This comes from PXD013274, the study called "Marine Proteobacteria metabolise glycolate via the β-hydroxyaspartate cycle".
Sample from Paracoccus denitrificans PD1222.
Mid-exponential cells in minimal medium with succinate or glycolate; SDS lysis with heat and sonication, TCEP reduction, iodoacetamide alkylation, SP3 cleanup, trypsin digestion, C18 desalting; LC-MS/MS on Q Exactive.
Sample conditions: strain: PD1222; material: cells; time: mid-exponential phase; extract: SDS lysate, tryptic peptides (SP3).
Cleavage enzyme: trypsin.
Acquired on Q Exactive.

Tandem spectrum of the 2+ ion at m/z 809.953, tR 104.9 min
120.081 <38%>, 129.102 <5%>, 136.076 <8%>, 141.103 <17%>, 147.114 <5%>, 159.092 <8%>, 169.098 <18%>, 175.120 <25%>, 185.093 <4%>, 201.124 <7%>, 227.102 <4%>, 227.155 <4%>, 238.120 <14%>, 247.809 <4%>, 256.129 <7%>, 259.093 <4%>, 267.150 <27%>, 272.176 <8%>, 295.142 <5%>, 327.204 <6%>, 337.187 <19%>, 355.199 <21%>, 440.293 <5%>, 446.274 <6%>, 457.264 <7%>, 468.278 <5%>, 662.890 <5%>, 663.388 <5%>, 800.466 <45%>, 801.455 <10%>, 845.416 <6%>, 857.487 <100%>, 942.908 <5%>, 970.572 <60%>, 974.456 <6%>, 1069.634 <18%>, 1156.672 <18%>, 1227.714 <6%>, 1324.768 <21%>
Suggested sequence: FFPASVLGPSGISAIR
Confidence in the match: high
PTMs: none
Calculated mass: 1617.8879 Da
Share of listed intensity explained: 80%
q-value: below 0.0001
Residues the ladder does not order: P9-I12, S13-I15
Matched peaks: y9 at 857.487 | y10 at 970.572 | y8 at 800.466 | imm F at 120.081 | a2 at 267.150 | y1 at 175.120 | int PASV at 355.199 | y14 at 1324.768 | y12 at 1156.672 | int PA at 169.098 | y11 at 1069.634 | int PA-CO at 141.103 | int PAS-H2O at 238.120 | int IS at 201.124 | int PAS at 256.129 | y13 at 1227.714 | y4 at 446.274 | b2 at 295.142 | y14^2+i at 663.388 | y14^2 at 662.890 | int PS at 185.093